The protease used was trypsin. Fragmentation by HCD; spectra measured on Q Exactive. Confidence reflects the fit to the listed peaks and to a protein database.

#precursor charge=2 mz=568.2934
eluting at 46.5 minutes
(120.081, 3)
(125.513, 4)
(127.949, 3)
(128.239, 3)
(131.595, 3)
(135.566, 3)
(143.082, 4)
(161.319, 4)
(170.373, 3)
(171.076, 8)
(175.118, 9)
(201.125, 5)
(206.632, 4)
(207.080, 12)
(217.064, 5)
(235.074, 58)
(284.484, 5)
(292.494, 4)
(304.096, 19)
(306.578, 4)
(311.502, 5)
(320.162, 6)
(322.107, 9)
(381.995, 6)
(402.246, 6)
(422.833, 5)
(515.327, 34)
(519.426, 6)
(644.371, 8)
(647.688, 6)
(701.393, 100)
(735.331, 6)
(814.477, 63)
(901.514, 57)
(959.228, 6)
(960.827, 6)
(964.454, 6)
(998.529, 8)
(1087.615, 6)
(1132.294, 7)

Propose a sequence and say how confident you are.
M[Oxidation]SSLGELNLR, probability 99%

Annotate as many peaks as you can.
175.118: y1 +R; 402.246: y3 +NL; 515.327: y4 +L; 644.371: y5 +E; 701.393: y6 +G; 814.477: y7 +L; 901.514: y8 +S; 235.074: b2 +M[Oxidation]S; 322.107: b3 +S; 171.076: b2-CH4SO; 217.064: b2-H2O; 304.096: b3-H2O; 207.080: a2; 201.125: int. SL

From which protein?
Phasin domain-containing protein (THSYN_06895, A0A2K8U536), residues 21 to 30.

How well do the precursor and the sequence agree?
m/z calculated: 568.2924. Resulting error: +1.7 ppm.